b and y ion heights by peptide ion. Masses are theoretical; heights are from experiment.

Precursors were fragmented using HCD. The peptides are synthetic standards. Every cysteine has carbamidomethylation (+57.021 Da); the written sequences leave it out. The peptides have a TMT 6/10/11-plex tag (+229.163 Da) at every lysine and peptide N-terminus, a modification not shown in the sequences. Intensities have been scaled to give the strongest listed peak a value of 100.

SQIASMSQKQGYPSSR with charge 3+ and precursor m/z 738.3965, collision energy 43
- 175.119 | 61 [y1]
- 262.151 | 10 [y2]
- 317.202 | 58 [b1]
- 445.261 | 100 [b2]
- 446.236 | 66 [y4]
- 558.345 | 50 [b3]
- 576.322 | 4 [y8(2+)]
- 609.299 | 12 [y5]
- 629.382 | 38 [b4]
- 666.321 | 30 [y6]
- 683.867 | 7 [y10(2+)]
- 710.405 | 15 [b9(2+)]
- 716.414 | 34 [b5]
- 774.434 | 11 [b10(2+)]
- 792.904 | 7 [y12(2+)]
- 794.379 | 18 [y7]
- 802.945 | 14 [b11(2+)]
- 828.422 | 10 [y13(2+)]
- 847.455 | 14 [b6]
- 884.477 | 7 [b12(2+)]
- 884.964 | 5 [y14(2+)]
- 934.487 | 10 [b7]
- 1020.035 | 7 [b15(2+)]
- 1062.545 | 5 [b8]
- 1151.637 | 3 [y8]
- 1366.728 | 3 [y10]
- 1584.800 | 4 [y12]
- 1655.837 | 5 [y13]

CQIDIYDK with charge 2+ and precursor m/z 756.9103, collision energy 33
- 376.276 | 100 [y1]
- 390.201 | 31 [b1]
- 491.303 | 16 [y2]
- 518.259 | 32 [b2]
- 631.344 | 18 [b3]
- 654.366 | 27 [y3]
- 746.370 | 78 [b4]
- 767.450 | 45 [y4]
- 859.455 | 22 [b5]
- 882.477 | 22 [y5]
- 995.561 | 11 [y6]
- 1022.518 | 9 [b6]
- 1123.620 | 9 [y7]
- 1137.545 | 33 [b7]

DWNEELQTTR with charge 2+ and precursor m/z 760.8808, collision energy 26
- 175.119 | 50 [y1]
- 345.197 | 100 [b1]
- 618.357 | 50 [y5]
- 903.405 | 100 [b5]
- 1176.564 | 100 [y9]